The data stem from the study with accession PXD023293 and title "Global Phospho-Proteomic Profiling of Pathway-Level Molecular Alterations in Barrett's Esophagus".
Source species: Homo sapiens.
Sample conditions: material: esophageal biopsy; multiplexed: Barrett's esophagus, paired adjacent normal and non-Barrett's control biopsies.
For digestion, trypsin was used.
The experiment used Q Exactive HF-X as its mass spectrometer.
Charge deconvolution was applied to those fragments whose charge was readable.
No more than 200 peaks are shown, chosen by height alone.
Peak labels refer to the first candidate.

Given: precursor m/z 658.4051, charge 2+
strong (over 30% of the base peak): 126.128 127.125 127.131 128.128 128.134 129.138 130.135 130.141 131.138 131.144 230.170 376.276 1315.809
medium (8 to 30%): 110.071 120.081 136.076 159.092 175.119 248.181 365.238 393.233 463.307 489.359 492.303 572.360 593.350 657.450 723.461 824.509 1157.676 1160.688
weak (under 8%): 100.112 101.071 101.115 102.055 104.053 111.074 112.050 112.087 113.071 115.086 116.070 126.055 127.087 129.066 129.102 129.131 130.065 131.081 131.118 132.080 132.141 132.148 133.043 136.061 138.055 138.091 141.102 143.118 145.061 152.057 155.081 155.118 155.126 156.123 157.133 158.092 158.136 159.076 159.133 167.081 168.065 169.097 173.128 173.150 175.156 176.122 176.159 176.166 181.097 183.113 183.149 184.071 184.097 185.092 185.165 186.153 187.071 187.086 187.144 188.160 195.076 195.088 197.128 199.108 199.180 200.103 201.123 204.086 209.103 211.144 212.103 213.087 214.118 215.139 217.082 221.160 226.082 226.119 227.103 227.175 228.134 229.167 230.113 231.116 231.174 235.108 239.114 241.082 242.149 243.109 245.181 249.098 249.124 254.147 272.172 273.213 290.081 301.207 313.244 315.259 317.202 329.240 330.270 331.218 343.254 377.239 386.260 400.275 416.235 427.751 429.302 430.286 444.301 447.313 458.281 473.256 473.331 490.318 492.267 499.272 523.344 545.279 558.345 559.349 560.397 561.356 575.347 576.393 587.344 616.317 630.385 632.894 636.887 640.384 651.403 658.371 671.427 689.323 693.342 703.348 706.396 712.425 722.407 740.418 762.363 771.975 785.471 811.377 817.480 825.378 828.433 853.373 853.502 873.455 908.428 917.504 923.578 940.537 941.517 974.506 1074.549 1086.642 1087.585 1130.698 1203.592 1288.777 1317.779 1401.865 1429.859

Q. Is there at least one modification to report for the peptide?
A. Yes, this peptide carries a TMT 6/10/11-plex tag on the N-terminus and a TMT 6/10/11-plex tag on K7.

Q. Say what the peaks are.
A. y1 (376.276); y2 (463.307); y3 (576.393); y4 (723.461); y5 (824.509); y6 (923.578); b1 (393.233); b2 (492.303); b3 (593.350); b4 (740.418); b5 (853.502); b6 (940.537); b4-H2O (722.407); a1 (365.238); a4 (712.425); p (1315.809); F immonium (120.081); Y immonium (136.076); whole tag (230.170); reporter (126.128); reporter (127.125); reporter (127.131); reporter (128.128); reporter (128.134); reporter (129.131); reporter (129.138); reporter (130.135); reporter (130.141); reporter (131.138); reporter (131.144); reporter isotope (132.141); reporter isotope (132.148); whole tag isotope (231.174)

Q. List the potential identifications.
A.
#1 (tmt)-YVTFLSK(tmt) (0.99)

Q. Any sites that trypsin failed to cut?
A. No missed sites.

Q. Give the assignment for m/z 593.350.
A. Peak at m/z 593.350, assigned b3: the first 3 residues (YVT), charge 1+.

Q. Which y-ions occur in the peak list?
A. y1, y2, y3, y4, y5 and y6.